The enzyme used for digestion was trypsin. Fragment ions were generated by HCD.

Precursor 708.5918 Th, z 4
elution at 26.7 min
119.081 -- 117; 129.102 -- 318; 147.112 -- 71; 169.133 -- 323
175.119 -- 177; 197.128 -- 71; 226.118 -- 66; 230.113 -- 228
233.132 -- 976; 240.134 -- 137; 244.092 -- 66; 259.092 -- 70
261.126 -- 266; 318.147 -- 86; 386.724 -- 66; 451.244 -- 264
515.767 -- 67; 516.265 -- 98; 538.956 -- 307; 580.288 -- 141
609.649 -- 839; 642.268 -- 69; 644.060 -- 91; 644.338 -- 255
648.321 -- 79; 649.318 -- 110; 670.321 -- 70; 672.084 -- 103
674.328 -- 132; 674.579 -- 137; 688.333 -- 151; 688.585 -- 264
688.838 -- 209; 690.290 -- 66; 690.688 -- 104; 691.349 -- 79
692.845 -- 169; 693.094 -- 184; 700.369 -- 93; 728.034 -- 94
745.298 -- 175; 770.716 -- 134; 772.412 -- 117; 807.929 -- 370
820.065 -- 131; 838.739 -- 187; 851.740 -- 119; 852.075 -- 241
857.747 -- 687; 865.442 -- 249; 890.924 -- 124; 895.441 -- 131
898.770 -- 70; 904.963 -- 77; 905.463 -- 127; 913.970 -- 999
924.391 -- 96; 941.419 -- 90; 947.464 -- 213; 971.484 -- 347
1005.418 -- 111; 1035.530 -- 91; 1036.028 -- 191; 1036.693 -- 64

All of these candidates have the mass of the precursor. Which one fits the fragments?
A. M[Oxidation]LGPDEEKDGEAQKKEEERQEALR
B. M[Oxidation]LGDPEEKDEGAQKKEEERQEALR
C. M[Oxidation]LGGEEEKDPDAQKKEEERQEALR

C.

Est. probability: 0.99
Fragment matches: {"175.119": "y1", "197.128": "b2-CH4SO", "233.132": "a2", "244.092": "GGE internal", "259.092": "EE internal", "261.126": "b2", "318.147": "b3", "386.724": "y6++", "451.244": "y7++", "515.767": "y8++", "538.956": "y13+++", "580.288": "y9++", "609.649": "y15+++", "644.338": "y10++", "690.688": "y17+++", "772.412": "y12++", "807.929": "y13++", "838.739": "y21+++", "857.747": "y22+++", "865.442": "y14++", "895.441": "y23+++", "904.963": "y15-H2O++", "905.463": "y15-NH3++", "913.970": "y15++", "941.419": "b9-CH4SO", "971.484": "y16++", "1005.418": "b9", "1035.530": "y17++", "1036.028": "y17++ isotope"}